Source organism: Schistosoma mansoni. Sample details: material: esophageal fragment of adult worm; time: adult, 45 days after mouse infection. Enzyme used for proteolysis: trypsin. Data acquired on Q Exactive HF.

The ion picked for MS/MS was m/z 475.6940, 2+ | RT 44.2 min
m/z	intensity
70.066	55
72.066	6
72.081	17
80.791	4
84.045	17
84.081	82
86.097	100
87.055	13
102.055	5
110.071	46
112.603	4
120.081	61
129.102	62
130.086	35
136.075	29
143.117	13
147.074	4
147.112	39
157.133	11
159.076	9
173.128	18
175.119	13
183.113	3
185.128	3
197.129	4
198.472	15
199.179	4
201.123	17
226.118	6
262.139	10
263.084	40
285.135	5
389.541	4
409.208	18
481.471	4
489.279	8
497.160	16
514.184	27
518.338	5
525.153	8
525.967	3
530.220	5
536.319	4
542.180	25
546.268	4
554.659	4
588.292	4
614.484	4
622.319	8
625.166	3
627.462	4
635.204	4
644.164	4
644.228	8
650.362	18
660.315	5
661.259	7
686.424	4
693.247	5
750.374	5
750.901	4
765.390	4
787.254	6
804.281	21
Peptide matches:
1) C(pyrocam)FNHFDK, 0.75
Precursor neutral mass: 949.373 Da
Assignments: Imm-K-NH3 at 84.081; Imm-N at 87.055; Imm-H at 110.071; Imm-F at 120.081; y1-H2O+ at 129.102; y1-NH3+ at 130.086; y1+ at 147.112; y2+ at 262.139; a2+ at 263.084; y3+ at 409.208; a4+ at 514.184; b4-NH3+ at 525.153; b4+ at 542.180; y4+ at 546.268; y5+ at 660.315; b6-NH3+ at 787.254; b6+ at 804.281